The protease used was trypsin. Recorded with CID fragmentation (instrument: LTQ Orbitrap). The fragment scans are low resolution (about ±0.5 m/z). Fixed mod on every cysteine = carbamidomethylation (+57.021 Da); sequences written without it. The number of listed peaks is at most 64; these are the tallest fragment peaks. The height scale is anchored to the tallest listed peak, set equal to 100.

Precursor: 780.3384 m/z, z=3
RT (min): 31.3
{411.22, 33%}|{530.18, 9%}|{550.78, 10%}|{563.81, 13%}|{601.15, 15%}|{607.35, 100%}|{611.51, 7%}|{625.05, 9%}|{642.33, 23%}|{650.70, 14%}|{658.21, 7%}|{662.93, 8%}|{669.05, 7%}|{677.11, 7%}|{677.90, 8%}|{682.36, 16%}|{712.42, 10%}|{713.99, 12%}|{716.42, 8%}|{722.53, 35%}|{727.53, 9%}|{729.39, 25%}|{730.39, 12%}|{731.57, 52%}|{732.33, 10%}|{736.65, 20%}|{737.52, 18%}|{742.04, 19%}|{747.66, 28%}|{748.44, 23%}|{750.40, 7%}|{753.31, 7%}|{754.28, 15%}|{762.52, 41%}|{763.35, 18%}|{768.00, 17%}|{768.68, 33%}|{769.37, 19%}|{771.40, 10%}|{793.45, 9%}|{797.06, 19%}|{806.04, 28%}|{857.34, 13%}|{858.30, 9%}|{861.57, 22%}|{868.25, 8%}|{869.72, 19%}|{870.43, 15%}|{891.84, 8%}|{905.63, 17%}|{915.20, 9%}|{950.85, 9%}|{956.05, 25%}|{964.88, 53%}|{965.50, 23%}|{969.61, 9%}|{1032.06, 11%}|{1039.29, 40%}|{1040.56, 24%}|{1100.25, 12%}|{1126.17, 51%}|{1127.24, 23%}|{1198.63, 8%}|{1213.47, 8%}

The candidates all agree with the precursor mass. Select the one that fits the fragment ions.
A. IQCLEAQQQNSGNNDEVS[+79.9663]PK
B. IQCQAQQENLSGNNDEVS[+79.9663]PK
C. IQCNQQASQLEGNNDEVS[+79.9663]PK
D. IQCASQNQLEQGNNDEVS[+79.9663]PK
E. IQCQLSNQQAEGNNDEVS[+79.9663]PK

B, which is IQCQAQQENLSGNNDEVS[+79.9663]PK.

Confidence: secure, 99%
Explained peaks:
411.22	y3
754.28	y6
868.25	y7
1039.29	y9
1126.17	y10
563.81	y10^2
677.11	y12^2
742.04	y13^2
806.04	y14^2
869.72	y15^2
905.63	y16^2
969.61	y17^2
530.18	b4
601.15	b5
729.39	b6
857.34	b7
1213.47	b10
607.35	b10^2
650.70	b11^2
736.65	b13^2
793.45	b14^2
964.88	b17^2
727.53	b13-18^2
956.05	b17-18^2
747.66	precursor-98^3
730.39	b6 M+1
858.30	b7 M+1
1127.24	y10 M+1